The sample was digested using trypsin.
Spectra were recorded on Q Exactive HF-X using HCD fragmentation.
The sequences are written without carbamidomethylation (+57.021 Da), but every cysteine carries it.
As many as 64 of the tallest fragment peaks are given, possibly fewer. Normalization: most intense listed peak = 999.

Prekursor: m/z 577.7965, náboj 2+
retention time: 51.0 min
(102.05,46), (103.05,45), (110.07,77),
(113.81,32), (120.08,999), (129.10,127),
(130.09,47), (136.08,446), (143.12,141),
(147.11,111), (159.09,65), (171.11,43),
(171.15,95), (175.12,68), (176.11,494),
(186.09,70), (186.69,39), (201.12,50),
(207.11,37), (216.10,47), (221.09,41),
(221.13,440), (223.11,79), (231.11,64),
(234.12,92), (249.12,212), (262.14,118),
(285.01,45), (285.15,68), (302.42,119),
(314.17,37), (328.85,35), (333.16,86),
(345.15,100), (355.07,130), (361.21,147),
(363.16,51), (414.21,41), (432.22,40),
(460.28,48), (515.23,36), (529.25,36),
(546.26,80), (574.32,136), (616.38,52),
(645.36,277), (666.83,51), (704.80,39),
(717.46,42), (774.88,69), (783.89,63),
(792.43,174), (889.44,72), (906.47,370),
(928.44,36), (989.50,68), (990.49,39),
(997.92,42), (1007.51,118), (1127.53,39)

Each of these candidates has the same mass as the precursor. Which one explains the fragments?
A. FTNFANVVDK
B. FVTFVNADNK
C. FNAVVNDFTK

Option A. Matches (b and y ions) = 11 for A, 2 for B and 4 for C.

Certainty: 0.99
Fragment assignments:
147.11 y1
262.14 y2
361.21 y3
460.28 y4
574.32 y5
645.36 y6
792.43 y7
906.47 y8
1007.51 y9
249.12 b2
363.16 b3
129.10 y1-H2O
130.09 y1-NH3
889.44 y8-NH3
989.50 y9-H2O
990.49 y9-NH3
231.11 b2-H2O
345.15 b3-H2O
221.13 a2
216.10 TN internal
285.15 ANV internal
314.17 VVD internal
333.16 NFA internal
432.22 FANV internal
120.08 Imm-F